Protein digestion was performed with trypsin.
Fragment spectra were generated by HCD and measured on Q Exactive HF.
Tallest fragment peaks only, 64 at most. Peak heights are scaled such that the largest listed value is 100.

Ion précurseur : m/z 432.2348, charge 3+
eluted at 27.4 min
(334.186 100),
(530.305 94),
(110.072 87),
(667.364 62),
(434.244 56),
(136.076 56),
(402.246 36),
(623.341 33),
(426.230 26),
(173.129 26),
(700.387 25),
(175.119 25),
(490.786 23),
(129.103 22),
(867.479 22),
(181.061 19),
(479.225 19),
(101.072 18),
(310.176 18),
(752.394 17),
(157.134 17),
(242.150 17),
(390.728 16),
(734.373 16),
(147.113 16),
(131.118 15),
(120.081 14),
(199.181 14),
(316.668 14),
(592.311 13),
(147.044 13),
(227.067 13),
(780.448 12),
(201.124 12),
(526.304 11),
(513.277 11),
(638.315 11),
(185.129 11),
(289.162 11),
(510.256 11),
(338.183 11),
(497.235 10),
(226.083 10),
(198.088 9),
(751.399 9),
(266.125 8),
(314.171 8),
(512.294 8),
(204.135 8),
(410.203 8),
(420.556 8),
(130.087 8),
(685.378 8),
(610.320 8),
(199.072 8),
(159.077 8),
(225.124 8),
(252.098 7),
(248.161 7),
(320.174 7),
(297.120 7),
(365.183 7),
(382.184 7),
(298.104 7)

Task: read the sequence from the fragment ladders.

The precursor ion (m/z 432.2348, charge 3+) has a neutral mass of 1293.683 Da.

y ions read from the C-terminal end; the starting point is water plus a proton (19.018):
y1 175.119: +156.101 = R
y2 289.162: +114.043 = N
y3 402.246: +113.084 = L/I
y4 530.305: +128.059 = Q
y5 667.364: +137.059 = H
y6 780.448: +113.084 = L/I
y7 867.479: +87.031 = S
Subtract the last y ion from the whole peptide (MH+): 427.21 = a gap, left open

So far the sequence reads [427.21 Da]SLHQLNR, with masses in place of the unread parts. Mass does not tell L from I, so L stands for either.

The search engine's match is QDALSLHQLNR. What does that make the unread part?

QDAL weighs 427.207, for the gap of 427.21.
Total: 1293.679 Da calculated, 1293.683 Da from the precursor.

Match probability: 99%
What each peak is:
y5(2+)	334.19
y4	530.31
imm(H)	110.07
y5	667.36
y7(2+)	434.24
y3	402.25
parent-H2O(3+)	426.23
int. LS-CO	173.13
y1	175.12
y8(2+)	490.79
y7	867.48
a1	101.07
int. AL-CO	157.13
int. QL	242.15
y6(2+)	390.73
b2-NH3	227.07
y6	780.45
int. LS	201.12
y9(2+)	526.30
y4-NH3	513.28
int. AL	185.13
y2	289.16
int. SLH	338.18
b5-H2O	497.24
b2-H2O	226.08
int. HQ	266.13
y4-H2O	512.29
b4-H2O	410.20
b6-H2O	610.32
int. SLH-H2O	320.17
b3-H2O	297.12
b3-NH3	298.10